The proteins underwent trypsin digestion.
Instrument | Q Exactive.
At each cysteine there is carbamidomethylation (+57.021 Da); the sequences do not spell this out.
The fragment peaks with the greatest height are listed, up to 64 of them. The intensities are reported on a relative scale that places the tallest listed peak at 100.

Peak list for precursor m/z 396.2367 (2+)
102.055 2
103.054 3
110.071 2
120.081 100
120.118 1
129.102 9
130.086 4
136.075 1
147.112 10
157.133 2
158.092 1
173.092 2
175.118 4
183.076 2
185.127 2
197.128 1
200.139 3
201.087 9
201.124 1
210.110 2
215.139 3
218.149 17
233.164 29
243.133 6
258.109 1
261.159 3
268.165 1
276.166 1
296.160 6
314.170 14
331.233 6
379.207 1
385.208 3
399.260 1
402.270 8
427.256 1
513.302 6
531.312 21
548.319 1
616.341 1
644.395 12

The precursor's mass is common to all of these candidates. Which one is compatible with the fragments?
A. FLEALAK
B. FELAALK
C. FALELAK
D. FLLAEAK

Answer: A
Matched ions (b and y): 7 for A, 4 for B, 4 for C and 5 for D.

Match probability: 99%
Peaks accounted for: 102.055 imm(E), 120.081 imm(F), 129.102 y1-H2O+, 130.086 y1-NH3+, 147.112 y1+, 157.133 int AL-CO, 173.092 int EA-CO, 183.076 int EA-H2O, 185.127 int AL, 200.139 y2-H2O+, 201.087 int EA, 201.124 y2-NH3+, 215.139 int LE-CO, 218.149 y2+, 233.164 a2+, 243.133 int LE, 261.159 b2+, 296.160 int LEA-H2O, 314.170 int LEA, 331.233 y3+, 385.208 int EALA, 402.270 y4+, 427.256 int LEAL, 513.302 y5-H2O+, 531.312 y5+, 644.395 y6+